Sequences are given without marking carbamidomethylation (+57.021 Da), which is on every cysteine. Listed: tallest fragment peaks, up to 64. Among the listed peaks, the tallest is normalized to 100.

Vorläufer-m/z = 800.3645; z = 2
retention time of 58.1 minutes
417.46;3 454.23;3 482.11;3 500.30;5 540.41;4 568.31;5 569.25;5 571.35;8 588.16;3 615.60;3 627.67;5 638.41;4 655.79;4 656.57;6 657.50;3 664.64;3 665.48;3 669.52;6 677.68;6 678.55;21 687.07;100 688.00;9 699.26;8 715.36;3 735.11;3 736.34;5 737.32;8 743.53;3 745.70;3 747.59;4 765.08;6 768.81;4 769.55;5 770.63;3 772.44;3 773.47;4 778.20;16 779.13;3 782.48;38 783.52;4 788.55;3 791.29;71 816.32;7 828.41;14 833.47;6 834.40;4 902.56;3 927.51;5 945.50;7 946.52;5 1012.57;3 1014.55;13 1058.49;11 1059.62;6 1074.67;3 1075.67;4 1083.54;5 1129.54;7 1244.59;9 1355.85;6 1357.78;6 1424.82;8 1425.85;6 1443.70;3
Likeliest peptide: QNIDDSVEQAEESK(+8.01) (near certain)
Mods: a heavy SILAC label on K14 | Calculated mass: 1598.7151 Da | Mass error: -0.4 ppm | Intensity explained: 31% | Bond coverage: 10 of 13 | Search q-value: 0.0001 | Protein: Protein GrpE (grpE, A6QHC4) | Taxon: Staphylococcus aureus | Order not fixed by the main ion series: E11-K14
Peaks accounted for: 454.23 -> b4-NH3, 500.30 -> y4, 568.31 -> b5-H2O, 569.25 -> b5-NH3, 571.35 -> y5, 699.26 -> y6, 736.34 -> y13++, 772.44 -> b7, 791.29 -> precursor-H2O++, 828.41 -> y7, 927.51 -> y8, 1014.55 -> y9, 1083.54 -> b10-NH3, 1129.54 -> y10, 1244.59 -> y11, 1357.78 -> y12

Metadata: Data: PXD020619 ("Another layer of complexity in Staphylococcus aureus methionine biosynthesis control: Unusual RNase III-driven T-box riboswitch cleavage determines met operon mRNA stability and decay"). Species: Staphylococcus aureus subsp. aureus str. Newman. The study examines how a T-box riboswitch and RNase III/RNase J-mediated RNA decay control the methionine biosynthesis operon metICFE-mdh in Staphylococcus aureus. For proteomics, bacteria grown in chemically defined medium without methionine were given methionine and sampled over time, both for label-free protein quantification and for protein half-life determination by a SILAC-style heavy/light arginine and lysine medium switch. Proteins were digested with trypsin. The data were collected using CID fragmentation. Expect fragment mass errors of up to 0.5 m/z.